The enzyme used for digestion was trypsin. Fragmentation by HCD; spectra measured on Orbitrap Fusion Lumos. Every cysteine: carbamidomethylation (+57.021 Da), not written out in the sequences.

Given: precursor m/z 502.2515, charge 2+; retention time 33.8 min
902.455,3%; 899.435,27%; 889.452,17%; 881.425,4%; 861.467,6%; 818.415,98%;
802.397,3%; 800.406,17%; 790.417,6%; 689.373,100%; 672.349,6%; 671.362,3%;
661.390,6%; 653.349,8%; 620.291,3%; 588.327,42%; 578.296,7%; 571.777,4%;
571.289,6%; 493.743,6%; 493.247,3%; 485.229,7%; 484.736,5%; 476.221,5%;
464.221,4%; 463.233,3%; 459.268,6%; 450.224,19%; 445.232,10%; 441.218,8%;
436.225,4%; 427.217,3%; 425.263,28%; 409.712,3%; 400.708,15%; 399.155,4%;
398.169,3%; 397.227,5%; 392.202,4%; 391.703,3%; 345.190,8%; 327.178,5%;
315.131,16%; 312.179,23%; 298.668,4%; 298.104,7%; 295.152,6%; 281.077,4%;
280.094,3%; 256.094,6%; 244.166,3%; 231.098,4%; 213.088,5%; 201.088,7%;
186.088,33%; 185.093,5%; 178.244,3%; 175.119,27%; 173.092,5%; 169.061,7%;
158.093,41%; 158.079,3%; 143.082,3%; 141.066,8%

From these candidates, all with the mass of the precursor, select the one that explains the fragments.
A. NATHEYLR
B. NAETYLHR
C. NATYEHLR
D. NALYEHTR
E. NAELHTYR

The peptide is NAETYLHR (B).

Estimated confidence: almost certain
Fragment ions: 158.093 = a2, 169.061 = b2-NH3, 173.092 = int AE-CO, 175.119 = y1, 186.088 = b2, 201.088 = int AE, 213.088 = int ET-H2O, 231.098 = int ET, 295.152 = y2-NH3, 298.104 = b3-NH3, 312.179 = y2, 315.131 = b3, 345.190 = y5²⁺, 398.169 = b4-H2O, 399.155 = b4-NH3, 400.708 = y6-H2O²⁺, 409.712 = y6²⁺, 425.263 = y3, 436.225 = y7-H2O²⁺, 445.232 = y7²⁺, 493.247 = p-H2O²⁺, 493.743 = p-NH3²⁺, 588.327 = y4, 671.362 = y5-H2O, 672.349 = y5-NH3, 689.373 = y5, 800.406 = y6-H2O, 818.415 = y6, 889.452 = y7